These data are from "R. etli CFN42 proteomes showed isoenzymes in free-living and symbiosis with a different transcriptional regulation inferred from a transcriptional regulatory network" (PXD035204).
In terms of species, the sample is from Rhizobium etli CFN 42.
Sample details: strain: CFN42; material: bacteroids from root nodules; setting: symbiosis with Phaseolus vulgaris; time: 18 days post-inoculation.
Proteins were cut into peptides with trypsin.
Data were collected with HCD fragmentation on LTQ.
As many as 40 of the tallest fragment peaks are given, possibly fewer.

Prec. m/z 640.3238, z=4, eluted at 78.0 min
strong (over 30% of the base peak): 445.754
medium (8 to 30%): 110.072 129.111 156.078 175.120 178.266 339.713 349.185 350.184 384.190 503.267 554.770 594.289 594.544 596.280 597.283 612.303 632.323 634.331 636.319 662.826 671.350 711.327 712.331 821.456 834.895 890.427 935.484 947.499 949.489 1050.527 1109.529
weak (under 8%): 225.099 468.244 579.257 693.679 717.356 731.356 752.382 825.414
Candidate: IASHASIVGFNHGFDDPDRPIHR
Reliability: probable
Molecular formula: C113H168N36O33
Share of listed intensity explained: 40%
Cleavages seen: 9 of 22
Source protein: Hypothetical conserved protein (RHE_PF00386, Q2JYR0)
Residues: 113-135
Organism: Rhizobium etli
Precursor neutral mass: 2557.266 Da
Stretches of unproven order: I1-H4, S6-V8, G9-N11, G13-D15, P17-D18, R19-H22
Fragment ions:
m/z 445.754: y7 2+
m/z 662.826: y11 2+
m/z 110.072: imm(H)
m/z 175.120: y1
m/z 890.427: y15 2+
m/z 834.895: b16 2+
m/z 503.267: y8 2+
m/z 339.713: y5 2+
m/z 731.356: y12 2+
m/z 693.679: y18 3+
m/z 717.356: y19 3+